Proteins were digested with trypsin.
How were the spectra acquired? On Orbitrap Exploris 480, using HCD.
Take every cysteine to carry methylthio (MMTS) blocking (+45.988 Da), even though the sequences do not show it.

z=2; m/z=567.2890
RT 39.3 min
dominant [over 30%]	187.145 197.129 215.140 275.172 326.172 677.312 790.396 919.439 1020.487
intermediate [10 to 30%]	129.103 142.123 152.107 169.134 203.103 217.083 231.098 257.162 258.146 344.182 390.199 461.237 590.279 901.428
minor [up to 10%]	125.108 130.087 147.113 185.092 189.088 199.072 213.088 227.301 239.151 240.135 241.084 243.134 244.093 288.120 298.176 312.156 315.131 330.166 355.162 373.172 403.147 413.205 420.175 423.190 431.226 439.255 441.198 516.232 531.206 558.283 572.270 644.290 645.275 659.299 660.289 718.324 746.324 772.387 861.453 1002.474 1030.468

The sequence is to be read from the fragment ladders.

The precursor's neutral mass is 1132.563 Da, given m/z 567.2890 and charge 2+.

The y ions, taken from the C-terminus, build up from water plus a proton (19.018):
y1 147.113: +128.095 = K
y2 275.172: +128.059 = Q
y3 390.199: +115.027 = D
y4 461.237: +71.038 = A
y5 590.279: +129.042 = E
y6 677.312: +87.033 = S
y7 790.396: +113.084 = L/I
y8 919.439: +129.043 = E
y9 1020.487: +101.048 = T
Delta (MH+ - last y): 113.08 = L/I

b ions in order from the N-terminus, measured from a proton (1.007):
b2 215.140: +214.133 = a gap (could be L/I + T, in either order)
b3 344.182: +129.042 = E

We match the spectrum to LTELSEADQK, calculated mass 1132.561 Da. These steps cannot tell L from I.

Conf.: 99%
Explained peaks: y(1) = 147.113, y(2) = 275.172, y(3) = 390.199, y(4) = 461.237, y(5) = 590.279, y(6) = 677.312, y(7) = 790.396, y(8) = 919.439, y(9) = 1020.487, b(2) = 215.140, b(3) = 344.182, y(1)-H2O = 129.103, y(1)-NH3 = 130.087, y(2)-H2O = 257.162, y(2)-NH3 = 258.146, y(3)-NH3 = 373.172, y(5)-H2O = 572.270, y(6)-H2O = 659.299, y(6)-NH3 = 660.289, y(7)-H2O = 772.387, y(8)-H2O = 901.428, y(9)-H2O = 1002.474, b(2)-H2O = 197.129, b(3)-H2O = 326.172, b(4)-H2O = 439.255, a(2) = 187.145, p-H2O^2 = 558.283, SE-CO internal = 189.088, SE-H2O internal = 199.072, TE-CO internal = 203.103, TE-H2O internal = 213.088, SE internal = 217.083, TE internal = 231.098, EL internal = 243.134, DQ internal = 244.093, SEA internal = 288.120, ELS-H2O internal = 312.156, ADQ internal = 315.131, ELS internal = 330.166, SEAD internal = 403.147